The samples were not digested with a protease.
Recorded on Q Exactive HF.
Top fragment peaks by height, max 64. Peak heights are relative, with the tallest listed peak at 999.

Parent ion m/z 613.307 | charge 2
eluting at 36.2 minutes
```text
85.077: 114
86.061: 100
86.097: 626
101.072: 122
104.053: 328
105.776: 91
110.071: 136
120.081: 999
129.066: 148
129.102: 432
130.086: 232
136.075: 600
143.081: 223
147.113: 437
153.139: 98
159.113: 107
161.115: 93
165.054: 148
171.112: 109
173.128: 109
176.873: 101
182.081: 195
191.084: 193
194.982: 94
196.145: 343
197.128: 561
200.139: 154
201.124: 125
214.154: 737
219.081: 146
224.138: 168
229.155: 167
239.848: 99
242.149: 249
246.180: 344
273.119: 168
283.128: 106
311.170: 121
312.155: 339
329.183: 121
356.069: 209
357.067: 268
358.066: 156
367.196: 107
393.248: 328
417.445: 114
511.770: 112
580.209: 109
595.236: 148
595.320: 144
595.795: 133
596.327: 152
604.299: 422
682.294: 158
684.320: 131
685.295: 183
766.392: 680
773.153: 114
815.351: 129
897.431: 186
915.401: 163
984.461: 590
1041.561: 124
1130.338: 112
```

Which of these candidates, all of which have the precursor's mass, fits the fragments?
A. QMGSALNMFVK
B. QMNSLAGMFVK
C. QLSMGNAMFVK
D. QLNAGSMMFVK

QLSMGNAMFVK (C). Count of matched b and y ions: 3 for A, 3 for B, 9 for C and 5 for D.

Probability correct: 99%
Assigned peaks: 120.081 (imm. F); 214.154 (a2); 766.392 (y7); 86.097 (imm. L/I); 984.461 (y9); 147.113 (y1); 129.102 (y1-18); 604.299 (precursor-18(2+)); 246.180 (y2); 312.155 (b3-17); 104.053 (imm. M); 393.248 (y3); 242.149 (b2); 130.086 (y1-17); 191.084 (SM-28 internal); 897.431 (y8); 685.295 (b7-17); 224.138 (b2-18); 229.155 (y2-17); 219.081 (SM internal); 595.320 (y5); 684.320 (b7-18); 815.351 (b8-18); 201.124 (LS internal); 101.072 (a1); 329.183 (b3); 311.170 (b3-18); 173.128 (LS-28 internal)